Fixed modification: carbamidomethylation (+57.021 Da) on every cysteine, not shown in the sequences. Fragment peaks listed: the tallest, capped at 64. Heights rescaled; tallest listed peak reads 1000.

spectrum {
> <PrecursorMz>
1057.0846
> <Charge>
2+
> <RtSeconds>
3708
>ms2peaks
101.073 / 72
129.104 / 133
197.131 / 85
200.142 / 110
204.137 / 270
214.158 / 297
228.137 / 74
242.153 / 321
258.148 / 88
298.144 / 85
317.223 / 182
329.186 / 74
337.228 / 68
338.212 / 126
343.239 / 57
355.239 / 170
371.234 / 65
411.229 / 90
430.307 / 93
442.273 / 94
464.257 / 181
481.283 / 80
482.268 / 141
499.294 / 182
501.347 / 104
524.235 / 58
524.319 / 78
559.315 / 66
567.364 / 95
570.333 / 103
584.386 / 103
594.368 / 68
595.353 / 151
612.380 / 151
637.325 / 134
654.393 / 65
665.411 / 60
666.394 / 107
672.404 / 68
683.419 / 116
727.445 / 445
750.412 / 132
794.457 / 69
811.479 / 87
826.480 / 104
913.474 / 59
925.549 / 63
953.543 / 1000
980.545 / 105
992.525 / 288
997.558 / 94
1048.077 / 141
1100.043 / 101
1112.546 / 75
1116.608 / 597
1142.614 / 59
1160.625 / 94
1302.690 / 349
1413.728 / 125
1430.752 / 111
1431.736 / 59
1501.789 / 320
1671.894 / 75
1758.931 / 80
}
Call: QILSGIAQWYPEPEALIGK
Reliability: high
PTMs: none
Bonds covered: 14 of 18
Source protein: Methionine--tRNA ligase (metG, A0AAW9JS14)
Position in protein: 606-624
Precursor neutral mass: 2112.155 Da
Residues the ladder does not order: Q1-I2, P11-E12, P13-E14, G18-K19
Assignments: y9 953.543 | y10 1116.608 | y7 727.445 | y11 1302.690 | b2 242.153 | y13 1501.789 | a2 214.158 | y2 204.137 | b5 499.294 | y3 317.223 | b3 355.239 | b6-NH3 595.353 | b6 612.380 | precursor-H2O^2 1048.077 | b5-NH3 482.268 | internal PEPEAL 637.325 | y1-H2O 129.104 | b3-NH3 338.212 | y12-NH3 1413.728 | b7 683.419 | y12 1430.752 | b7-NH3 666.394 | y5 501.347 | a6 584.386 | b9 997.558 | b4 442.273 | b10 1160.625 | y4 430.307 | internal PEAL 411.229 | internal LSG 258.148 | b8 811.479 | internal PEA 298.144 | y16 1758.931 | b5-H2O 481.283 | internal PEALI 524.319 | y15 1671.894 | internal SGIA 329.186 | a1 101.073 | b8-NH3 794.457 | b3-H2O 337.228 | b6-H2O 594.368 | internal ILSG 371.234 | b7-H2O 665.411 | b10-H2O 1142.614

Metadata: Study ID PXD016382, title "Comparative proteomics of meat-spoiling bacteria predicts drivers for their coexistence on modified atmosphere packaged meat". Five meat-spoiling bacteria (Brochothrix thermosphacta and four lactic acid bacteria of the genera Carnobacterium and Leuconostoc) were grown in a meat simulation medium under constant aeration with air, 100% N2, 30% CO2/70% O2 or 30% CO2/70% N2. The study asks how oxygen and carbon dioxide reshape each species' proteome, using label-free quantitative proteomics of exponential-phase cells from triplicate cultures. Sample conditions: material: bacterial cells; medium: meat simulation medium; time: exponential growth phase. Peptides were generated by digestion with trypsin. Spectra were acquired by HCD fragmentation; the instrument was Q Exactive HF-X.